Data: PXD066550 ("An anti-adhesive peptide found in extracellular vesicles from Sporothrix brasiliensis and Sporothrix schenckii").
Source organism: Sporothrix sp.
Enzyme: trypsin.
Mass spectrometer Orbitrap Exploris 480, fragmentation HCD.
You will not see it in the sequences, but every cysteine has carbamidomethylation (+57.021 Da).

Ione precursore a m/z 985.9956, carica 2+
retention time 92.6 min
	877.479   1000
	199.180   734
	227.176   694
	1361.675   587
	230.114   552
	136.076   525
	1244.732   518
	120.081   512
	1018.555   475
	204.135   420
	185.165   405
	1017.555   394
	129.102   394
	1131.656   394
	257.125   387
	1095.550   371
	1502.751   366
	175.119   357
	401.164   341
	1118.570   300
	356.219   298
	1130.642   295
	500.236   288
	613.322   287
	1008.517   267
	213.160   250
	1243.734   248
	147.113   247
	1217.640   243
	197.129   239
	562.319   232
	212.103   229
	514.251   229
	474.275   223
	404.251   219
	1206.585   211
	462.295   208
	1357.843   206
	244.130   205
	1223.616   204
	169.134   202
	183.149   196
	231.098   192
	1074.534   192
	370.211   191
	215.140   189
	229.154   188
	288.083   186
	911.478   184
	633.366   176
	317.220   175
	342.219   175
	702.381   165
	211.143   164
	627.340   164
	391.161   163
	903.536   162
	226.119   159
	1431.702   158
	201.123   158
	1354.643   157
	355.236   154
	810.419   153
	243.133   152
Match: LLEFNMQSMPFASASIGK (prob. 99%)
Modifications: none
Formula: C88H139N21O26S2
Monoisotopic mass: 1969.9642 Da
Mass error: +6.3 ppm
Explained intensity: 39%
Backbone bonds with an ion: 13 of 17
Observed mass: 1969.977 Da
Marked peaks: 120.081 Imm-F | 129.102 y1-18 | 147.113 y1 | 199.180 a2 | 204.135 y2 | 212.103 int(ASA-18) | 227.176 b2 | 230.114 int(ASA) | 317.220 y3 | 356.219 b3 | 391.161 int(EFN) | 404.251 y4 | 562.319 y6 | 633.366 y7 | 877.479 y9 | 1008.517 y10 | 1095.550 y11 | 1206.585 y12-17 | 1223.616 y12 | 1354.643 y13